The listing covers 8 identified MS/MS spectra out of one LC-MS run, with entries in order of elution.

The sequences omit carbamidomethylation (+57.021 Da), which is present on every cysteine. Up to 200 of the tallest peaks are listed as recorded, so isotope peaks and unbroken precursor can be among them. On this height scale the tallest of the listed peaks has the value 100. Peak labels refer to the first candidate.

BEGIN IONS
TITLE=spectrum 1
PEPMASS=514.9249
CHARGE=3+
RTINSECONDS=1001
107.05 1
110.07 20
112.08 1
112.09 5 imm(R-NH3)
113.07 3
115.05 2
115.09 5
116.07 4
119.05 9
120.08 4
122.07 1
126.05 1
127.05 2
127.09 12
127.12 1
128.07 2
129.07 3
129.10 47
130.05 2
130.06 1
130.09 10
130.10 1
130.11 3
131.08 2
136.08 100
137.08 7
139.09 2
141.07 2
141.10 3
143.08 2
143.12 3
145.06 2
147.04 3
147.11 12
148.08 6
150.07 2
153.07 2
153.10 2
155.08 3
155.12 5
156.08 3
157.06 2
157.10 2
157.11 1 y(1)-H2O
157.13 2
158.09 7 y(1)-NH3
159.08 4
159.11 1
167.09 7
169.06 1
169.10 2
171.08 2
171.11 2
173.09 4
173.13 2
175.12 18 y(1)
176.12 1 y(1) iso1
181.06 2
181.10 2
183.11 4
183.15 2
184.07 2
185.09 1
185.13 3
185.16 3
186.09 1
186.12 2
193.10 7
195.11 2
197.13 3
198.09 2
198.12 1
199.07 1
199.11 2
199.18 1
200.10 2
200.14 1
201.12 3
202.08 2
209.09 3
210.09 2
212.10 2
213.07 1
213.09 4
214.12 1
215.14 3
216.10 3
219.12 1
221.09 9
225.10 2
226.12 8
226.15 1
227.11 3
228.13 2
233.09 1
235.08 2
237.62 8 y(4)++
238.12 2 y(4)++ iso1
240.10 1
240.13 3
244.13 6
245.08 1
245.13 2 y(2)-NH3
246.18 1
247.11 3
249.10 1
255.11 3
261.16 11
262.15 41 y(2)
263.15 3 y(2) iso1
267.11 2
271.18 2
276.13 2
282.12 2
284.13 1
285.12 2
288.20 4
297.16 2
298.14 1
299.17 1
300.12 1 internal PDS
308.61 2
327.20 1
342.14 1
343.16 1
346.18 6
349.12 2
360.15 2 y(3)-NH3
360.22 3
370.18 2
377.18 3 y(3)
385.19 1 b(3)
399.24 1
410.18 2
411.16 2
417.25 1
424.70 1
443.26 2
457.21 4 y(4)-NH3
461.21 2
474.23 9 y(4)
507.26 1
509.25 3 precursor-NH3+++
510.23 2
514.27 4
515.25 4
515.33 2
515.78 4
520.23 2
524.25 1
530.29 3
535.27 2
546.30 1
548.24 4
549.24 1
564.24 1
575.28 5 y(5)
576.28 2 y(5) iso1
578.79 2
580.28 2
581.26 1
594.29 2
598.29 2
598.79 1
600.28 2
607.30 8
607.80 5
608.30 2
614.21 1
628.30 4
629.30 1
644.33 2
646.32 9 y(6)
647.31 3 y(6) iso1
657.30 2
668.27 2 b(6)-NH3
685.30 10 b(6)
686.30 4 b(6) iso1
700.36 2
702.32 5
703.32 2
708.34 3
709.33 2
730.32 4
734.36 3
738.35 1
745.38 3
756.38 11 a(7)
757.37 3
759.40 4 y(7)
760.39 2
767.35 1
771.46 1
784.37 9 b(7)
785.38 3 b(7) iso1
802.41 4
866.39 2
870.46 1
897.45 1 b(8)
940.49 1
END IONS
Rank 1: NNRNEGVLATPDSR [0.99]
Stretches of unproven order: N1-R3, N4-G6

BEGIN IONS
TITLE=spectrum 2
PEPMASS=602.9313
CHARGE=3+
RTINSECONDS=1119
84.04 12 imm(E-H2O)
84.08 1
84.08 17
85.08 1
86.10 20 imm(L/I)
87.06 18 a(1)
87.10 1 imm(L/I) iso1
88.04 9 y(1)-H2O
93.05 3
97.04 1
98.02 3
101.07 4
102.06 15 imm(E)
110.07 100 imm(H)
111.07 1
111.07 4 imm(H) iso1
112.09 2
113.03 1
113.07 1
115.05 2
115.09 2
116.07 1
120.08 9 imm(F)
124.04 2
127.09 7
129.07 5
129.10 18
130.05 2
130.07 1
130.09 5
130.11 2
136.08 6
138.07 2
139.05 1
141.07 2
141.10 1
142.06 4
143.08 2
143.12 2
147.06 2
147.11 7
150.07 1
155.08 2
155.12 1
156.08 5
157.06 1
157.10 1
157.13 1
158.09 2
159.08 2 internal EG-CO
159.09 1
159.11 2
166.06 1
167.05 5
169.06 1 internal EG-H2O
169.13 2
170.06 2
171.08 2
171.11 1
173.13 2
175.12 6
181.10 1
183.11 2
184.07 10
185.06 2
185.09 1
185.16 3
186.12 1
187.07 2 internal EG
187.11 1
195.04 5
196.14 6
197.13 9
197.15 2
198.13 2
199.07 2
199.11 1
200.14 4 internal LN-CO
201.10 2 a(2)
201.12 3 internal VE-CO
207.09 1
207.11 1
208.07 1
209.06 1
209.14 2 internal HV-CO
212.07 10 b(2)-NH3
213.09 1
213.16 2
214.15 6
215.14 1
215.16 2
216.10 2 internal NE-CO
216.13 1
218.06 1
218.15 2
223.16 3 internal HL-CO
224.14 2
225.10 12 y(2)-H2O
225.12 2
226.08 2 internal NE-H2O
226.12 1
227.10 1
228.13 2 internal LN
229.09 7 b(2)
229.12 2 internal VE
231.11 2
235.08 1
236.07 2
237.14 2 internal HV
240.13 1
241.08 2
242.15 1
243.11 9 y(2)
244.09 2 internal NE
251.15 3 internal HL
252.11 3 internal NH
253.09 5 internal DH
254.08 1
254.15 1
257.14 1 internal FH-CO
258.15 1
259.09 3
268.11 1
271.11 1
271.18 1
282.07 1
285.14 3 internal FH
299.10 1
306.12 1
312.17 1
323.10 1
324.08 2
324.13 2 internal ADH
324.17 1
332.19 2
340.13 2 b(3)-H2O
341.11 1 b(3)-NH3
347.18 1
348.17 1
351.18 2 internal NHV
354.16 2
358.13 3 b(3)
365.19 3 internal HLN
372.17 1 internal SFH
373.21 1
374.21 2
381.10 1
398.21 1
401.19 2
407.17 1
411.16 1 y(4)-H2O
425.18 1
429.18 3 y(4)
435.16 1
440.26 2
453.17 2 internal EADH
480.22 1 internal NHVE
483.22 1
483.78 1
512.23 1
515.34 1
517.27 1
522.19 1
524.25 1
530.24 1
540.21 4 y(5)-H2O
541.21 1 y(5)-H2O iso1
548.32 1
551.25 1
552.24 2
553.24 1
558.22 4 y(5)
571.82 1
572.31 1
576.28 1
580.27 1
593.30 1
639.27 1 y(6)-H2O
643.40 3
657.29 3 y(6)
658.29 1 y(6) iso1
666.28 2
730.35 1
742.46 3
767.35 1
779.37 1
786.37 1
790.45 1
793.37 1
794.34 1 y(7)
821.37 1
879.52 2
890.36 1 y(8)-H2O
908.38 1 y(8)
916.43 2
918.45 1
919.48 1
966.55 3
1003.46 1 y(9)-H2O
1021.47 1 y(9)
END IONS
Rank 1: NNEGSFHLNHVEADHS [0.90]
Stretches of unproven order: G4-H7, A13-D14, H15-S16

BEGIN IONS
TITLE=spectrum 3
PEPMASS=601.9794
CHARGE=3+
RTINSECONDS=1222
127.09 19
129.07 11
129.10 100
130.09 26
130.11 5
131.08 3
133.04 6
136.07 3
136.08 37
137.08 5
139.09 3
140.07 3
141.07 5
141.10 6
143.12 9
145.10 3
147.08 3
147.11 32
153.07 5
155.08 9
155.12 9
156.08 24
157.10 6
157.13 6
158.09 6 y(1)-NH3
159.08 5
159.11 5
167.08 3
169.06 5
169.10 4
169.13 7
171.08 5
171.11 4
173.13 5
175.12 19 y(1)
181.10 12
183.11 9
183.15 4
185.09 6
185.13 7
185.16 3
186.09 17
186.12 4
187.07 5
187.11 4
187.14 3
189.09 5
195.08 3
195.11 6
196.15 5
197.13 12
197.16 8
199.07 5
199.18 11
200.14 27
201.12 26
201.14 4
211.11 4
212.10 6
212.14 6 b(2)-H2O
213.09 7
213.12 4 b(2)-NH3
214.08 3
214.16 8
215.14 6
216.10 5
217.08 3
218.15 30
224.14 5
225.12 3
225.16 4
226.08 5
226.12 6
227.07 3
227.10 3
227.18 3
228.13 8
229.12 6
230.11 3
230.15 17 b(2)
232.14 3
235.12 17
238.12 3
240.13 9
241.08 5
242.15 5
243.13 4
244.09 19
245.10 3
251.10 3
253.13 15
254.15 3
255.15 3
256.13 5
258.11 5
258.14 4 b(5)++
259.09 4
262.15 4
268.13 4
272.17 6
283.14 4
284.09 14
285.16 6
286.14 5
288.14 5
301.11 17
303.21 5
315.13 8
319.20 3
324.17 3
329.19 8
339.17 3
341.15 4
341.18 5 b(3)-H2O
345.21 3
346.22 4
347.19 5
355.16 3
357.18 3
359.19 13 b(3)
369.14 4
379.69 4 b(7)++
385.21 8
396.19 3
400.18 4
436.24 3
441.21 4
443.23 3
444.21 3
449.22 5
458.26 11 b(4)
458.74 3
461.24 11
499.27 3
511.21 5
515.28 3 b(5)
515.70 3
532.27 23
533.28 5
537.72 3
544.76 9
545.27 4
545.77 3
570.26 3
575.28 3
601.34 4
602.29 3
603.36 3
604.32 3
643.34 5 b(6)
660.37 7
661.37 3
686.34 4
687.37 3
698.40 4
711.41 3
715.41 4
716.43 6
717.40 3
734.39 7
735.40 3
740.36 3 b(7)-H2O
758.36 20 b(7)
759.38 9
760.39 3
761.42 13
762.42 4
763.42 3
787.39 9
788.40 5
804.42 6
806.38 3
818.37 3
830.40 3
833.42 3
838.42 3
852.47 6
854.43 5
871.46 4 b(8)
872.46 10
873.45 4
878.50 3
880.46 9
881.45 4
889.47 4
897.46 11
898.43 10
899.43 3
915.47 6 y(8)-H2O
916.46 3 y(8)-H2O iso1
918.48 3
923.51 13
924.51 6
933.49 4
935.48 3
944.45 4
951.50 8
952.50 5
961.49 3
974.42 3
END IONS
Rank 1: TKEVGQDIQSKAQDTR [0.90]
Stretches of unproven order: T1-K2, Q9-T15

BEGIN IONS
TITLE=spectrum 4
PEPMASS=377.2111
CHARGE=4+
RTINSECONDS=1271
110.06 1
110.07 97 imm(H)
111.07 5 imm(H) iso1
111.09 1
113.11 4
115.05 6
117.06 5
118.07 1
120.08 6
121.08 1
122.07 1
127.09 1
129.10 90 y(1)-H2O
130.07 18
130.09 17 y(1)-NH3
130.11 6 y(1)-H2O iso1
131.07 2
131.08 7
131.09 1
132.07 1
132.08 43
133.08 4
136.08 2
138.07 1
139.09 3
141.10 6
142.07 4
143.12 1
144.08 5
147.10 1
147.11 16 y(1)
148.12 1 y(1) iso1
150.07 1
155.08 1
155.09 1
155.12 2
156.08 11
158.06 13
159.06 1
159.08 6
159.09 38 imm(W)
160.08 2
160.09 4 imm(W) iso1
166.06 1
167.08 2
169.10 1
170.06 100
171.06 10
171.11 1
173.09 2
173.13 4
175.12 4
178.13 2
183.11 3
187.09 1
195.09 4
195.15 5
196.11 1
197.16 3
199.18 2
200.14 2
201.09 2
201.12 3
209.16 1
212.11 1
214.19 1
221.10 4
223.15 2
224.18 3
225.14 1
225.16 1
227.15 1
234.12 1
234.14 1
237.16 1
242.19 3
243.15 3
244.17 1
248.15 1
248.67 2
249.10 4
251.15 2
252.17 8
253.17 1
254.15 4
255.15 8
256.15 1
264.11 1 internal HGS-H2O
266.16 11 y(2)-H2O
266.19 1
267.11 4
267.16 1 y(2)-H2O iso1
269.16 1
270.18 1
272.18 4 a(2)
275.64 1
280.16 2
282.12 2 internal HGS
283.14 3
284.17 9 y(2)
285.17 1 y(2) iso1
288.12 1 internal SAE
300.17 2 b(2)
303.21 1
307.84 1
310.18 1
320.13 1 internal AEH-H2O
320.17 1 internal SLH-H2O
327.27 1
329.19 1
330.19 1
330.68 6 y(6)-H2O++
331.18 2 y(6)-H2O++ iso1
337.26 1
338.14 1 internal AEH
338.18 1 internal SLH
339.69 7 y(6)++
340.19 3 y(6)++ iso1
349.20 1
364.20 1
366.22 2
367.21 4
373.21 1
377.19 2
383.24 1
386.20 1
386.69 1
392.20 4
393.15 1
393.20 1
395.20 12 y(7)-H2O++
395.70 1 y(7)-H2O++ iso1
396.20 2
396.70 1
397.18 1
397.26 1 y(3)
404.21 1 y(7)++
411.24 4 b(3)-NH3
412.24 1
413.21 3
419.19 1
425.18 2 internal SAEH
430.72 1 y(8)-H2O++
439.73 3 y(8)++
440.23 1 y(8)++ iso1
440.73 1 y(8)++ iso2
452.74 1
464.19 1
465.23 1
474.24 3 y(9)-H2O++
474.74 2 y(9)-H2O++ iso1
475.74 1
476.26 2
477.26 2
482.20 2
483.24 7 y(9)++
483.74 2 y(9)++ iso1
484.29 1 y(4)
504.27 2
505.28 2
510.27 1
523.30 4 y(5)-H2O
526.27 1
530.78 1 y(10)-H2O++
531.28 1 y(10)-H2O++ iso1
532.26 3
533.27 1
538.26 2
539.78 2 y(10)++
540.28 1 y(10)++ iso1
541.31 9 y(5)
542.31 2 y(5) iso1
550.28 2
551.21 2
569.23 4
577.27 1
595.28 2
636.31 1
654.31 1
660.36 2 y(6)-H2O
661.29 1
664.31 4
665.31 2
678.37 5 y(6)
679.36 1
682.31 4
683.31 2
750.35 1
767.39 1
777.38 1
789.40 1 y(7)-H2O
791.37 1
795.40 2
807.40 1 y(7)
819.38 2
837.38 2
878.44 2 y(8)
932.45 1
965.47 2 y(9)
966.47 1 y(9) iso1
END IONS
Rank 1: WLKLSAEHGSLHK [0.99]
Stretches of unproven order: W1-L2

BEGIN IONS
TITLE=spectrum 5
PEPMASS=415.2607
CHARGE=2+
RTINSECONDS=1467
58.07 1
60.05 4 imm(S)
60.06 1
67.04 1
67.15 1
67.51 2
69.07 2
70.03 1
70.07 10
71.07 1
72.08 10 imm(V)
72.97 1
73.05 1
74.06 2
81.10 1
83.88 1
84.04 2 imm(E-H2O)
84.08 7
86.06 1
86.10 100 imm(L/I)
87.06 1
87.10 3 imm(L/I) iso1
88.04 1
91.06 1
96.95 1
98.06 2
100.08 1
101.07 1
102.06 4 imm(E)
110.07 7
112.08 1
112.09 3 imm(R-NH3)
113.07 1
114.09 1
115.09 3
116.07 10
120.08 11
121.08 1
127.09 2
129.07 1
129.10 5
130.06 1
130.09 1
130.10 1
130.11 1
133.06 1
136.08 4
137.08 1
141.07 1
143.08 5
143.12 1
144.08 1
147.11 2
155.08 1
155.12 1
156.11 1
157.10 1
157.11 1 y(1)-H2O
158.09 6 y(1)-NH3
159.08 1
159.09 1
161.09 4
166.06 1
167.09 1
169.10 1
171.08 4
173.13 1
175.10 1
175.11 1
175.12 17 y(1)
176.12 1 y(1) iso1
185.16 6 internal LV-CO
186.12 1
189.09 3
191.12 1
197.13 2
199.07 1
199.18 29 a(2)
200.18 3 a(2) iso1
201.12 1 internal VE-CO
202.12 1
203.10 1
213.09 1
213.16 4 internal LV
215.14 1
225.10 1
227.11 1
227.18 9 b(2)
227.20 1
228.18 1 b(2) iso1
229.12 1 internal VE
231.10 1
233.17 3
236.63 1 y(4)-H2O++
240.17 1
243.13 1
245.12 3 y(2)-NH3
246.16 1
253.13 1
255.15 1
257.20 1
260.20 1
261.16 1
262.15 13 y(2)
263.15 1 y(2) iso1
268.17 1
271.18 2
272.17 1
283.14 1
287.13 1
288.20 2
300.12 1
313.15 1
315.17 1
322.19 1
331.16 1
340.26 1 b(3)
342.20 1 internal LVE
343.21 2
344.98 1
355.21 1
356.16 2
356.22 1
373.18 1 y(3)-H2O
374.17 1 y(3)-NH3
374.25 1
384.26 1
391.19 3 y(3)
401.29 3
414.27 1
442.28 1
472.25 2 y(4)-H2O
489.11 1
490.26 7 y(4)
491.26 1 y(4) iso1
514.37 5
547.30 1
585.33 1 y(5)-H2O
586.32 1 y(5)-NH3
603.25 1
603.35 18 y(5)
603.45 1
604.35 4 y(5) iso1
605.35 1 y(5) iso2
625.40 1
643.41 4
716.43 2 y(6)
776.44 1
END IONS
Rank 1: LILVESR [0.99]
Stretches of unproven order: none

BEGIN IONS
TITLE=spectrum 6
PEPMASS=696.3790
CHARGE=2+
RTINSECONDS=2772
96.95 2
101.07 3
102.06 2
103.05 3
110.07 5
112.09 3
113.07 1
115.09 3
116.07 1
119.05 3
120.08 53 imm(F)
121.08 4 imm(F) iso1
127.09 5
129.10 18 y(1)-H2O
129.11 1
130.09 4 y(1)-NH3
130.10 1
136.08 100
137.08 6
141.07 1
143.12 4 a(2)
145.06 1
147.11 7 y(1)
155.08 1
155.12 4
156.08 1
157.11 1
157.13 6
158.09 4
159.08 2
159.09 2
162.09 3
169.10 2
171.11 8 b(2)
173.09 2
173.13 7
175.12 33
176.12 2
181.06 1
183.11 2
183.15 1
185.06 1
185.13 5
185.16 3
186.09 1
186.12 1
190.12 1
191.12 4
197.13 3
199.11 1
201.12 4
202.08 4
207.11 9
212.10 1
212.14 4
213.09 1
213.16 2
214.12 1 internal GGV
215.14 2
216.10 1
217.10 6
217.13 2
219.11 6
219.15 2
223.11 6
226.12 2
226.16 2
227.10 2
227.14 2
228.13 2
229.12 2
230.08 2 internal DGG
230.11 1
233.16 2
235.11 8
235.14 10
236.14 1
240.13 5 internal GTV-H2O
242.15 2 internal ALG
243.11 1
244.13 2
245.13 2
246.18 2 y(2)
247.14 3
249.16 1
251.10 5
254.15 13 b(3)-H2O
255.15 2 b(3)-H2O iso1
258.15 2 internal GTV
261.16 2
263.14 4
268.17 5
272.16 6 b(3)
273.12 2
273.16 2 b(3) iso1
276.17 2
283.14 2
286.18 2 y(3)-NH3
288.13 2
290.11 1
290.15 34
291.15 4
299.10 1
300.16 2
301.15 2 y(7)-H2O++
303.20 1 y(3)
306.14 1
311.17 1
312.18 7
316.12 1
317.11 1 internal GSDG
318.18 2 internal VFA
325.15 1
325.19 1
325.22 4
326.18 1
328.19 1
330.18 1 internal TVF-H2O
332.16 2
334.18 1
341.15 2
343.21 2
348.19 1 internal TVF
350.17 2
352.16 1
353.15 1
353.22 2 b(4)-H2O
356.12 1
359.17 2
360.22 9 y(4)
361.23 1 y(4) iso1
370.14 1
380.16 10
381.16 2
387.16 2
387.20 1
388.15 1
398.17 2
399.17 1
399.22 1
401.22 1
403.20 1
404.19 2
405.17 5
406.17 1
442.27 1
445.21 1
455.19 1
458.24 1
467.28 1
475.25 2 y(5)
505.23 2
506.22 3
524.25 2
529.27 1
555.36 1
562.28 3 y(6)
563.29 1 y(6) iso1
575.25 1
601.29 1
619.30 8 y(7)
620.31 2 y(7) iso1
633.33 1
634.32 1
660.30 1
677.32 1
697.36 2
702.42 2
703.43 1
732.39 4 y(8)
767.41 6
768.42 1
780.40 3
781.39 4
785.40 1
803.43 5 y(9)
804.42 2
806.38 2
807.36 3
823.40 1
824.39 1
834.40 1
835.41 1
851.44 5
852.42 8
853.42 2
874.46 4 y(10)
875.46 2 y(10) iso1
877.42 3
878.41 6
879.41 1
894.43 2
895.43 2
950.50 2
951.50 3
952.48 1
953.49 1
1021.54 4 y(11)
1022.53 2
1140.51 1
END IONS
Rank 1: IGTVFAALGSDGGVK [0.99]
Stretches of unproven order: I1-G2
Probable second peptide in the scan: SNNPFKFLVPAR, 2+, precursor 695.39. Ions: y(1) 175.12, b(2) 202.08, b(3) 316.12, y(3) 343.21, y(4) 442.27, y(5) 555.36, b(7) 835.41

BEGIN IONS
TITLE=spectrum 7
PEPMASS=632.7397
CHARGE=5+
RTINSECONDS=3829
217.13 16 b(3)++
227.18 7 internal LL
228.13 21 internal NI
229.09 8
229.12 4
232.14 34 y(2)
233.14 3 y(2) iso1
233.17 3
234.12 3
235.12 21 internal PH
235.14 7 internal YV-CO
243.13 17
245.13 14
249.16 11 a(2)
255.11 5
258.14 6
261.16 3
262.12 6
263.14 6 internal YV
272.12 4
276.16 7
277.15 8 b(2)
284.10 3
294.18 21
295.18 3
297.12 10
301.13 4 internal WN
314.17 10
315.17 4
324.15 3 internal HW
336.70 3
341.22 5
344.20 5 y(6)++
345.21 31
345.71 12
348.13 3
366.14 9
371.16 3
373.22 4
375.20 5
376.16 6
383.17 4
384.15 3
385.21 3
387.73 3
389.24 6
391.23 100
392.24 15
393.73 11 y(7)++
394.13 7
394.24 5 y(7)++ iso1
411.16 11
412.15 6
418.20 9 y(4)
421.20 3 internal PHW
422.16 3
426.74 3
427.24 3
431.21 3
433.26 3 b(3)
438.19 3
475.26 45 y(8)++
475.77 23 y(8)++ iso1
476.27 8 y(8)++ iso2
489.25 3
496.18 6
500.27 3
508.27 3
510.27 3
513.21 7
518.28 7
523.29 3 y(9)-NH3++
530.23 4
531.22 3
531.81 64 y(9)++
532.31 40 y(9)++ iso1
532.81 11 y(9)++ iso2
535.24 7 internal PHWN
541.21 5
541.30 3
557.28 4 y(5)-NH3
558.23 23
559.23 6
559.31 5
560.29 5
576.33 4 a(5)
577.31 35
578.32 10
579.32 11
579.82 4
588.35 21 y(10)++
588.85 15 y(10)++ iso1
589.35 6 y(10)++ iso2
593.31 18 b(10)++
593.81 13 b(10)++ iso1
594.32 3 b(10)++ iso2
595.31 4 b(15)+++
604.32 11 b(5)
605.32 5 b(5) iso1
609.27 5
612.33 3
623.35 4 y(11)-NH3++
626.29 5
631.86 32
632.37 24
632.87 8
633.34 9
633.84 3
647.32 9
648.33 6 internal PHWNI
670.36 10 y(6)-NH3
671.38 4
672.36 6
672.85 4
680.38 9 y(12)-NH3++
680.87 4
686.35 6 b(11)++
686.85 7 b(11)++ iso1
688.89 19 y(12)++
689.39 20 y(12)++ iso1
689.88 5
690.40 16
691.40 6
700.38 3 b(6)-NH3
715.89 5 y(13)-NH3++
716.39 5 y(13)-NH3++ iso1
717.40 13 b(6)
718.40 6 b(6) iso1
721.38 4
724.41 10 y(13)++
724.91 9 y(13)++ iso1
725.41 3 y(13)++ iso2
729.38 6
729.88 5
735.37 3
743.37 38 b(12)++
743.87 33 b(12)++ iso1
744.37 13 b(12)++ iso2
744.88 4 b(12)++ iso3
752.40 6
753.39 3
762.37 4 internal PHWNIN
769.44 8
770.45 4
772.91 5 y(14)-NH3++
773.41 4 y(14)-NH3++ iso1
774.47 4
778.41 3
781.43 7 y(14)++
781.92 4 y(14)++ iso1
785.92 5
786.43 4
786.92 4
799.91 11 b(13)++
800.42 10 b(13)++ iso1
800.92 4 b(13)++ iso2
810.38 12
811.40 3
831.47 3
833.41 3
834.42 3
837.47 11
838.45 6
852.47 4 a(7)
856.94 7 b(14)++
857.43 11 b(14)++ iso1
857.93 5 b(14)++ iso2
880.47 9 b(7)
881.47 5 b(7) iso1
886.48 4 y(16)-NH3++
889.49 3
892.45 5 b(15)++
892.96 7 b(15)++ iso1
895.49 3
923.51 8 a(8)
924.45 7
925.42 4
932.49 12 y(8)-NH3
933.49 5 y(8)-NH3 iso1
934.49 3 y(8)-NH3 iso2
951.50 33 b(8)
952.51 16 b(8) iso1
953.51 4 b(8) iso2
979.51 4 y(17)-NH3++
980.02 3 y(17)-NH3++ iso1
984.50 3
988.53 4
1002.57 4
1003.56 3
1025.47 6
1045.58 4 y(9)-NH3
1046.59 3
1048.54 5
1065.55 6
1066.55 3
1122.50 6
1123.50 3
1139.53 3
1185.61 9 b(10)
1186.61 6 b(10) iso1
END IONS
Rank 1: LYRNGIYAPHWNINANSLLYVIRGEGR [0.99]
Stretches of unproven order: L1-Y2, N4-G5, P9-H10, N16-S17, I22-R23, G24-E25, G26-R27

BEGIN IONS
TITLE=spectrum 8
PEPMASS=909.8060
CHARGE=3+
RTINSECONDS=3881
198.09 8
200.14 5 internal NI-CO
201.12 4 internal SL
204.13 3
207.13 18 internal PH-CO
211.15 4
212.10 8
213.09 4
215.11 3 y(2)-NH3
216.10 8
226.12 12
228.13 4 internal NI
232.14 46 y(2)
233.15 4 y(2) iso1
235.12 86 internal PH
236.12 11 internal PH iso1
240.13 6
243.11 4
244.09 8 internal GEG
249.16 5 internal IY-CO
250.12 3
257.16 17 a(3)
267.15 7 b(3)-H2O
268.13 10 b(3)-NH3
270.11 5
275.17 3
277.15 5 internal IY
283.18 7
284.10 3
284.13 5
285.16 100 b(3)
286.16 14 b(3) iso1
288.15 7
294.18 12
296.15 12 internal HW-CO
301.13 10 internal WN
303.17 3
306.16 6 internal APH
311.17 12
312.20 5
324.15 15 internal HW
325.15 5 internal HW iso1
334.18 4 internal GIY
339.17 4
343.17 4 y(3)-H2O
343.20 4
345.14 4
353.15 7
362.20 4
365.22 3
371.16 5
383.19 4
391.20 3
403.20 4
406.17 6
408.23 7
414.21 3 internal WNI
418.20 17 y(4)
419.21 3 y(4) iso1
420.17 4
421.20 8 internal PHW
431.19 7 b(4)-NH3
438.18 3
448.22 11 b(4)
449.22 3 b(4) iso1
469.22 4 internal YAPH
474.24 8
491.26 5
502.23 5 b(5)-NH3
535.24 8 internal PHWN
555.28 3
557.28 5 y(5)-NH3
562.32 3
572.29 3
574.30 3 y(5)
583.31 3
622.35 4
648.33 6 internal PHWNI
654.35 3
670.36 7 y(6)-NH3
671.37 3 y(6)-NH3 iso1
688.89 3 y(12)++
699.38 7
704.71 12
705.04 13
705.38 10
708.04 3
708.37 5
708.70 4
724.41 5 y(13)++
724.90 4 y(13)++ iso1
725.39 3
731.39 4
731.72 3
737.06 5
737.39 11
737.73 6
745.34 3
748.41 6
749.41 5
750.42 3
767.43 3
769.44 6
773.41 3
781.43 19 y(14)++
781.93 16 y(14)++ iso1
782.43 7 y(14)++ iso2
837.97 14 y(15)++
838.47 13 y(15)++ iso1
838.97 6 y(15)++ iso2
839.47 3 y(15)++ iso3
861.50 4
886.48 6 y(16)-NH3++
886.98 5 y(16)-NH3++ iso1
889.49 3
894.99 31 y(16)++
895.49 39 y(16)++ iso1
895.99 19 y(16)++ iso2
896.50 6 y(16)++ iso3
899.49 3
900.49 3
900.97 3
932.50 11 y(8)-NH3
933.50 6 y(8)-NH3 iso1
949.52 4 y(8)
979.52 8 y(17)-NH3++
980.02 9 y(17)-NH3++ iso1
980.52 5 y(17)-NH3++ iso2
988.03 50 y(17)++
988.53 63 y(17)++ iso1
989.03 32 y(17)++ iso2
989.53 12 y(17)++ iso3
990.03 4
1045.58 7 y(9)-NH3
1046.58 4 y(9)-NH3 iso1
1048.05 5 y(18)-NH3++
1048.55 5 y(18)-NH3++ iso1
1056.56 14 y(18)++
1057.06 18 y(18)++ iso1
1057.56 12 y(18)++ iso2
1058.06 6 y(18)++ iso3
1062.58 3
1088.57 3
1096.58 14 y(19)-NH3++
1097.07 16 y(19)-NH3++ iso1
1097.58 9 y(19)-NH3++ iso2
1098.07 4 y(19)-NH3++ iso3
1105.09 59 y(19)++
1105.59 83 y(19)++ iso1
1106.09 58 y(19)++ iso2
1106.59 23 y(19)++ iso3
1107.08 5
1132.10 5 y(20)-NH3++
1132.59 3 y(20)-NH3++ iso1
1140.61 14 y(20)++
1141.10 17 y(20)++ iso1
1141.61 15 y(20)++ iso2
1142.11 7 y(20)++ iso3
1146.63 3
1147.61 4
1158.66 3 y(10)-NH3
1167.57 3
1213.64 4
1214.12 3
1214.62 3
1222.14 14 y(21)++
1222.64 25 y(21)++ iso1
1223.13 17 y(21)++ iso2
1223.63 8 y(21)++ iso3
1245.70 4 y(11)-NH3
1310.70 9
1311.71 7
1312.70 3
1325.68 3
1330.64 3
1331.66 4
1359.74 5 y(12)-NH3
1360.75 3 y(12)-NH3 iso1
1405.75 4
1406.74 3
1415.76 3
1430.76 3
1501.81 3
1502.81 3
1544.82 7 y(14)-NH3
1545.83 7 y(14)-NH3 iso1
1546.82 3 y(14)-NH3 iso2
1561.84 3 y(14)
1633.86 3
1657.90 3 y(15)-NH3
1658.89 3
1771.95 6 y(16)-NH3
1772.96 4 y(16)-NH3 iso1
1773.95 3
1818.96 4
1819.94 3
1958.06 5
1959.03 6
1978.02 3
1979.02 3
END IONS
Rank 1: NGIYAPHWNINANSLLYVIRGEGR [0.99]
Stretches of unproven order: N1-I3, N13-L16, Y17-I19, G21-E22, G23-R24

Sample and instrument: Protein digestion was performed with trypsin. Fragmentation by HCD.